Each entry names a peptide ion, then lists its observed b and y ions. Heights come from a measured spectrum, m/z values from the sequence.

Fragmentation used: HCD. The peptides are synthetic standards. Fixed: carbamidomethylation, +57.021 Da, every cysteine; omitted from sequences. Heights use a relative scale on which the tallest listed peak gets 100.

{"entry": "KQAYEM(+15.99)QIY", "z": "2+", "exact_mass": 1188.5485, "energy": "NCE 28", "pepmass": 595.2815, "peaks": [[1008.482,28,"b8+"],[933.402,1,"y7+"],[895.398,100,"b7+"],[862.365,1,"y6+"],[767.339,30,"b6+"],[699.302,1,"y5+"],[620.304,20,"b5+"],[570.259,2,"y4+"],[504.745,14,"b8++"],[491.261,26,"b4+"],[448.203,52,"b7++"],[423.224,3,"y3+"],[384.173,39,"b6++"],[328.198,13,"b3+"],[310.656,1,"b5++"],[295.165,18,"y2+"],[257.161,3,"b2+"],[182.081,44,"y1+"]]}

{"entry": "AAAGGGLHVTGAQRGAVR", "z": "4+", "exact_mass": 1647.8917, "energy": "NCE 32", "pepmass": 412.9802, "peaks": [[915.512,1,"y9+"],[753.916,2,"y16++"],[718.397,30,"y15++"],[689.887,13,"y14++"],[661.376,7,"y13++"],[632.865,9,"y12++"],[576.323,100,"y11++"],[526.625,5,"y17+++"],[507.794,95,"y10++"],[502.946,81,"y16+++"],[479.267,96,"y15+++"],[460.260,29,"y14+++"],[458.260,75,"y9++"],[441.253,11,"y13+++"],[422.246,5,"y12+++"],[407.736,12,"y8++"],[402.246,10,"y4+"],[384.551,58,"y11+++"],[214.119,1,"b3+"],[175.119,17,"y1+"],[143.081,44,"b2+"]]}

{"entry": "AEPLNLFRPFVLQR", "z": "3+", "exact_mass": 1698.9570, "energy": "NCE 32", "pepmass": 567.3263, "peaks": [[814.967,1,"y13++"],[759.451,7,"y6+"],[750.446,100,"y12++"],[701.919,35,"y11++"],[662.398,1,"y5+"],[645.378,64,"y10++"],[638.351,1,"b6+"],[588.356,10,"y9++"],[531.814,10,"y8++"],[515.330,1,"y4+"],[458.280,2,"y7++"],[416.262,1,"y3+"],[411.224,1,"b4+"],[380.229,1,"y6++"],[303.178,1,"y2+"],[298.140,1,"b3+"],[201.087,11,"b2+"],[175.119,4,"y1+"]]}